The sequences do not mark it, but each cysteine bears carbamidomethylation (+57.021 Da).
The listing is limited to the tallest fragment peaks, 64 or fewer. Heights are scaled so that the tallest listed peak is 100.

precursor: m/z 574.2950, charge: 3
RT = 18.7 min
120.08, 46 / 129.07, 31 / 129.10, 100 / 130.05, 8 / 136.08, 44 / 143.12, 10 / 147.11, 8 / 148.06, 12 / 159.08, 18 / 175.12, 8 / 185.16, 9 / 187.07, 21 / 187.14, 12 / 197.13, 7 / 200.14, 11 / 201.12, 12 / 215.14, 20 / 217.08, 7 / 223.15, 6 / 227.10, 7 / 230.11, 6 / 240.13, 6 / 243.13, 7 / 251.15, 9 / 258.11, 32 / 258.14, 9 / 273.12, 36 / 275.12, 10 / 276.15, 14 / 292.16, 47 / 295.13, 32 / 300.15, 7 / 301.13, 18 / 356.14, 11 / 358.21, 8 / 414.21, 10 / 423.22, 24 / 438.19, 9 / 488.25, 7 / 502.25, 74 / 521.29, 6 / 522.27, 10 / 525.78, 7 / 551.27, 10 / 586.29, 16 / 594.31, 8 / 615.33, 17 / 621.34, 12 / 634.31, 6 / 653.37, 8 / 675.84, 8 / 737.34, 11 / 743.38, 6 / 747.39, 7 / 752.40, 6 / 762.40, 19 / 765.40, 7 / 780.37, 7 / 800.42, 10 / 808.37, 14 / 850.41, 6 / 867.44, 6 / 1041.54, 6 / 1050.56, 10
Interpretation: no reliable match

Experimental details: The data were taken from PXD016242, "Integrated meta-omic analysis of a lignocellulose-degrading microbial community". Sample conditions: organism: SEM1b microbial consortium (Ruminiclostridium thermocellum, Coprothermobacter proteolyticus, Methanothermobacter thermautotrophicus and others); material: cells from culture; medium: spruce cellulose medium; time: 18 h. Digestion protease: trypsin. Which instrument and fragmentation? Q Exactive and HCD.